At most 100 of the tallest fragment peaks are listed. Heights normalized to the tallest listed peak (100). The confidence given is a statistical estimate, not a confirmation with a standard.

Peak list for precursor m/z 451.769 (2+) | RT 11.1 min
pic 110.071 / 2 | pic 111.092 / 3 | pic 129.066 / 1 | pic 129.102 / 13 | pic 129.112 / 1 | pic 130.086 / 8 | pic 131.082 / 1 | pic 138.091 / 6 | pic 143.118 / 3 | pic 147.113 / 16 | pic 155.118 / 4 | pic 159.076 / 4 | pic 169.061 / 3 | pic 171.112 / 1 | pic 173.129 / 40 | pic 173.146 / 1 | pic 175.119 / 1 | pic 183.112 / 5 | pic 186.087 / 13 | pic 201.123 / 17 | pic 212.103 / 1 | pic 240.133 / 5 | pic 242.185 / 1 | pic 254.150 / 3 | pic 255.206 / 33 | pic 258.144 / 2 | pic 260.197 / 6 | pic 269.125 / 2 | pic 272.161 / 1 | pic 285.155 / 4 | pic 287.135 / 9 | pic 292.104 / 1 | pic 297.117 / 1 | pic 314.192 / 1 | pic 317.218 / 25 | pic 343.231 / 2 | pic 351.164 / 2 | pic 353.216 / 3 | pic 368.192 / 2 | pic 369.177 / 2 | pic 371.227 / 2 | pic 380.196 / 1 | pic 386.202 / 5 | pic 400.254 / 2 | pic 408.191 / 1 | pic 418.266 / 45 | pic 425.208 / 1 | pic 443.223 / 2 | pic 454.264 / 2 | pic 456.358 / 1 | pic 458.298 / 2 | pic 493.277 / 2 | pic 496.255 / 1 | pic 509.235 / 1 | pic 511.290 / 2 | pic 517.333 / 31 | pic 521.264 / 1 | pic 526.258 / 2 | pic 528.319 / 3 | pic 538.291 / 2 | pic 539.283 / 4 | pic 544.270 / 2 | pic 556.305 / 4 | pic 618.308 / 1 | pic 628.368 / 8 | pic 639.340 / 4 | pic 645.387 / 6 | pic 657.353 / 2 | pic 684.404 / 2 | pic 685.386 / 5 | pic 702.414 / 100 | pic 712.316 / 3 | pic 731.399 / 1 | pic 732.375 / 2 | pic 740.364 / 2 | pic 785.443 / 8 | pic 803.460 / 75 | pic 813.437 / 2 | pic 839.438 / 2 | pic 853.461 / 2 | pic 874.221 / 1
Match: VTGQVTGLK - confident
PTMs: none
Intensity explained: 80%
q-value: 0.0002
Order taken from the database: none
Assignments: 147.113 y1 +K; 260.197 y2 +L; 317.218 y3 +G; 418.266 y4 +T; 517.333 y5 +V; 645.387 y6 +Q; 702.414 y7 +G; 803.460 y8 +T; 201.123 b2 +VT; 258.144 b3 +G; 386.202 b4 +Q; 129.102 y1-18; 130.086 y1-17; 242.185 y2-18; 400.254 y4-18; 628.368 y6-17; 314.192 y6-18(2+); 684.404 y7-18; 685.386 y7-17; 785.443 y8-18; 183.112 b2-18; 240.133 b3-18; 368.192 b4-18; 369.177 b4-17; 173.129 a2; 131.082 internal TG-28; 143.118 internal GL-28; 159.076 internal TG; 171.112 internal GL; 186.087 internal GQ; 254.150 internal TGL-18; 269.125 internal TGQ-18; 272.161 internal TGL; 285.155 internal GQV; 287.135 internal TGQ; 371.227 internal VTGL

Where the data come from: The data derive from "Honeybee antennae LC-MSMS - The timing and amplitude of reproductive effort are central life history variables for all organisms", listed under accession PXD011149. The biological material was derived from Apis mellifera. Nurse bee antennae homogenized in liquid nitrogen, urea/thiourea/CHAPS lysis, trypsin digestion, high pH reversed-phase fractionation into 7 fractions; nano-LC-MS/MS on Q Exactive HF with EASY-nLC 1200; label-free quantification in PEAKS. The digest was prepared with trypsin.